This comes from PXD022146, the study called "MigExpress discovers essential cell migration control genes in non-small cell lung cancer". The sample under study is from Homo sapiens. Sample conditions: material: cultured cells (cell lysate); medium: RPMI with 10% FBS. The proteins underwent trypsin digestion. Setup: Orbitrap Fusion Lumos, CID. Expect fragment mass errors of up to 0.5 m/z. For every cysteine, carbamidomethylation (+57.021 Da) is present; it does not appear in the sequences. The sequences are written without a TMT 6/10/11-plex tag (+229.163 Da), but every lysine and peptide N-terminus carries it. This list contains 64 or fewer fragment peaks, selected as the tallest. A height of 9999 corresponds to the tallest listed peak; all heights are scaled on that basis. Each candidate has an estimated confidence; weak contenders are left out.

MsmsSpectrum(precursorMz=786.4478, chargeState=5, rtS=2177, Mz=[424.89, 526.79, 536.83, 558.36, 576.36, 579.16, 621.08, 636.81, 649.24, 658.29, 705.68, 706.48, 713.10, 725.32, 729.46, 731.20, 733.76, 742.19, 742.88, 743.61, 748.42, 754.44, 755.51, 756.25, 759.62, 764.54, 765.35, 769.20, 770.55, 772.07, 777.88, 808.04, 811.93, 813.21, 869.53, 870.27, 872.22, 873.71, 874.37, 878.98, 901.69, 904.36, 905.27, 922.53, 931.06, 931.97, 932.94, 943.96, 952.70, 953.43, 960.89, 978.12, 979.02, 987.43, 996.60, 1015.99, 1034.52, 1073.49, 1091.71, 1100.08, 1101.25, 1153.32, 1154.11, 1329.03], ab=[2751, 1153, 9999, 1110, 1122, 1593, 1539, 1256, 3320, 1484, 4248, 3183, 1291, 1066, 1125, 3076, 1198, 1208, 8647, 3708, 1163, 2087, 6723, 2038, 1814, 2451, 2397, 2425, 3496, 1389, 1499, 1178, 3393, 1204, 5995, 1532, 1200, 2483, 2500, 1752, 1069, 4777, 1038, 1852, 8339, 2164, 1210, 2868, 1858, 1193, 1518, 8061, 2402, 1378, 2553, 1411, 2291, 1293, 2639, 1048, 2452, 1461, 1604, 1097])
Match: GEWIKPGAIVIDCGINYVPDDKKPNGR, near certain
PTMs: only the fixed ones
Precursor error: +4.4 ppm
Cleavages seen: 12 of 26
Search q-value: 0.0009
Organism: Homo sapiens
Matched peaks: 536.83 -> b5++, 649.24 -> b8++, 731.20 -> y15+++, 742.88 -> y9++, 755.51 -> b10++, 811.93 -> b11++, 869.53 -> b12++, 901.69 -> y20+++, 931.06 -> y12++, 978.12 -> b14++, 987.43 -> y13++, 1015.99 -> y14++, 1034.52 -> b15++, 1091.71 -> b16++, 1329.03 -> b20++